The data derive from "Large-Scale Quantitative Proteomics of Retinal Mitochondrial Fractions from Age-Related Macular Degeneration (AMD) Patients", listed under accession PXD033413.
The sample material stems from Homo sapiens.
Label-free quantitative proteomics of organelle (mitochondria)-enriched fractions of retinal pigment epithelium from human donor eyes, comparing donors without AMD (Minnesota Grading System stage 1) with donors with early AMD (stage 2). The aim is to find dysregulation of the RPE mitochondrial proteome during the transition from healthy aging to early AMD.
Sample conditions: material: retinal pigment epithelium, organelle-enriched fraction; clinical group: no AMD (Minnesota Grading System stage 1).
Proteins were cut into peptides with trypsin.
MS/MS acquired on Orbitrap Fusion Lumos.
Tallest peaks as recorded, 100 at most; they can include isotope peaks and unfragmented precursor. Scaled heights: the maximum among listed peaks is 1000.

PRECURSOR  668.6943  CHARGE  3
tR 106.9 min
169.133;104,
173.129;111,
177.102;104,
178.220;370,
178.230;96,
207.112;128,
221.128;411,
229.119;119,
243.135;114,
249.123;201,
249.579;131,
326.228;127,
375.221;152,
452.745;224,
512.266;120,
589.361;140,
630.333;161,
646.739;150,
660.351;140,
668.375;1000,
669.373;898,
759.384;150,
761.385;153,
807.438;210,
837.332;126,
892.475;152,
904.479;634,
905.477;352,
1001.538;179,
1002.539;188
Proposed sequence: FSAEKPVIEVPSMTILDK [0.90]
Modified residues: none | Molecular formula: C91H150N20O28S | Calculated monoisotopic mass: 2003.0649 Da | Error: -1.9 ppm | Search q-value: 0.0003 | Species: Homo sapiens | Order not fixed by the main ion series: F1-P6, V7-E9, S12-M13, T14-I15, L16-K18
Labelled peaks: a2 (207.112), y3 (375.221), y8(2+) (452.745), y5 (589.361), b6 (660.351), y7 (807.438), y8 (904.479), y8 iso1 (905.477), b9 (1001.538), precursor(2+) (1002.539)